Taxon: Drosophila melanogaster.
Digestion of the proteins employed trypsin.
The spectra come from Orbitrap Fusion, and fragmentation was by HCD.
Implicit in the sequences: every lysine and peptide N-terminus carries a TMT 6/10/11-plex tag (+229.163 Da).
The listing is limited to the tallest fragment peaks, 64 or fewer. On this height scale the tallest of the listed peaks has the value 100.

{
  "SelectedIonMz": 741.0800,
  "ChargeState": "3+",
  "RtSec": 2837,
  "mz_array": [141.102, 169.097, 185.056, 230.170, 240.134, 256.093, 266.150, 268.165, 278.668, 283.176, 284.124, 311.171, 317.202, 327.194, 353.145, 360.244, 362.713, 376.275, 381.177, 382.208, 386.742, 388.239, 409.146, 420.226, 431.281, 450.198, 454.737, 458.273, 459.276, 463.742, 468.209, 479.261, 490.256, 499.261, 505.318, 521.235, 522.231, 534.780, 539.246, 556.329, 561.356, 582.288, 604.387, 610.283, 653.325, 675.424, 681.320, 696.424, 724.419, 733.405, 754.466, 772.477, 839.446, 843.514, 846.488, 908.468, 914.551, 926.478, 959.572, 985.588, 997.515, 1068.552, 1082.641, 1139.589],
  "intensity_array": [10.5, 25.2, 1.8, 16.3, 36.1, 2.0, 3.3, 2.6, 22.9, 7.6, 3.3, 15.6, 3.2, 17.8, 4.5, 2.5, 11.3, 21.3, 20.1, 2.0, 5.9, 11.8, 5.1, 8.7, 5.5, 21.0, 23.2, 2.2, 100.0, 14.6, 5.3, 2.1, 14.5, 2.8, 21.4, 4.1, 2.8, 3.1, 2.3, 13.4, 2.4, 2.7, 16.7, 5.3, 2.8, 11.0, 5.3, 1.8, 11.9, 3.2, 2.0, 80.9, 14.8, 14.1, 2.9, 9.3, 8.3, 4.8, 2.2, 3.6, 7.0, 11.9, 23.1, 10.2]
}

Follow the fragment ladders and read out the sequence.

The precursor, m/z 741.0800 with charge state 3+, has neutral mass 2220.218 Da.

The y ladder begins at 19.018 (water plus a proton) and is read from the C-terminus:
y1 376.275: +357.257 = K(+229.16)
y2 505.318: +129.043 = E
y3 604.387: +99.069 = V
y4 675.424: +71.037 = A
y5 772.477: +97.053 = P
y6 843.514: +71.037 = A
y7 914.551: +71.037 = A
y8 985.588: +71.037 = A
y9 1082.641: +97.053 = P
Beyond the last y ion, up to the whole peptide (MH+): 1138.58 = an unread stretch

b series, read from the N-terminus, starting from a proton (1.007):
b1 317.202: +316.195 = S with the terminal +229.16
b2 388.239: +71.037 = A
b3 459.276: +71.037 = A
b4 556.329: +97.053 = P
b6 724.419: +168.090 = a gap consistent with A + P
b7 839.446: +115.027 = D
b8 926.478: +87.032 = S
b9 997.515: +71.037 = A
b10 1068.552: +71.037 = A
b11 1139.589: +71.037 = A

So far the sequence reads SAAP[gap 168.090]DSAAAPAAAPAVEK, with masses in place of the unread parts.

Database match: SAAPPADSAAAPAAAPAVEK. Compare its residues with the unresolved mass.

PA accounts for the 168.090 gap (calc. 168.090).
Its calculated mass is 2220.216 Da, and the precursor gives 2220.218.

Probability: 99%
What each peak is: internal AP-CO at 141.102 | internal AP at 169.097 | whole tag at 230.170 | internal AAP at 240.134 | internal APP at 266.150 | internal PAV at 268.165 | internal PAD at 284.124 | internal AAAP at 311.171 | b1 at 317.202 | a2 at 360.244 | y1 at 376.275 | internal PPAD at 381.177 | y5++ at 386.742 | b2 at 388.239 | a3 at 431.281 | b3 at 459.276 | internal PPADS at 468.209 | internal PAAAPA at 479.261 | y2 at 505.318 | internal PPADSA at 539.246 | b4 at 556.329 | y3 at 604.387 | y4 at 675.424 | a6 at 696.424 | b6 at 724.419 | y5-H2O at 754.466 | y5 at 772.477 | b7 at 839.446 | y6 at 843.514 | b8-H2O at 908.468 | y7 at 914.551 | b8 at 926.478 | y8 at 985.588 | b9 at 997.515 | b10 at 1068.552 | y9 at 1082.641 | b11 at 1139.589